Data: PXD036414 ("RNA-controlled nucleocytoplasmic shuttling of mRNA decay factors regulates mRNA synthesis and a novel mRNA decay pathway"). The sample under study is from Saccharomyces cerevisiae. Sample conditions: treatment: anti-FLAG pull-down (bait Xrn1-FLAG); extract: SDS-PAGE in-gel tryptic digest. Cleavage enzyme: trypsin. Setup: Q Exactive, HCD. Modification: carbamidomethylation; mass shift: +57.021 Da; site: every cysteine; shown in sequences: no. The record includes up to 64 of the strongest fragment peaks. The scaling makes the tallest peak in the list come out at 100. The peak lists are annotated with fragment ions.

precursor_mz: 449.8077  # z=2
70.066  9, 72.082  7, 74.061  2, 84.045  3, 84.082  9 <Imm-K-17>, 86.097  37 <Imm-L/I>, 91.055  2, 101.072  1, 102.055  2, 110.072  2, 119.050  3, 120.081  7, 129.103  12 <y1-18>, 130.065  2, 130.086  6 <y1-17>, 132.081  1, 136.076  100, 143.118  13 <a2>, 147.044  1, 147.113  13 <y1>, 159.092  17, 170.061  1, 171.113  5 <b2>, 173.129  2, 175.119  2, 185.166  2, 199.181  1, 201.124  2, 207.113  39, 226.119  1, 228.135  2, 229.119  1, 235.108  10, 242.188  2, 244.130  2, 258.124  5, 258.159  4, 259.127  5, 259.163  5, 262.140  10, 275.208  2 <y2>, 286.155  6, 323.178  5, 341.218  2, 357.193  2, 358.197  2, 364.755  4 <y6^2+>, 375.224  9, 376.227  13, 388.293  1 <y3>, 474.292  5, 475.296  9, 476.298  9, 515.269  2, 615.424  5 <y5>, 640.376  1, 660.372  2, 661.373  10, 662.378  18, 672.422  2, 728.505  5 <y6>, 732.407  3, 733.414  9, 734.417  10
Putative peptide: GLLNILKK
Estimated confidence: confident, 98%
Mods: none
Molecular formula: C42H79N11O10
Monoisotopic mass: 897.6011 Da
Share of listed intensity explained: 23%
Backbone bonds with an ion: 5 of 7
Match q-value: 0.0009
Protein: m7GpppN-mRNA hydrolase (DCP2, P53550)
Protein's organism: Saccharomyces cerevisiae
Measured neutral mass: 897.601 Da
Residues the ladder does not order: G1-L2, N4-I5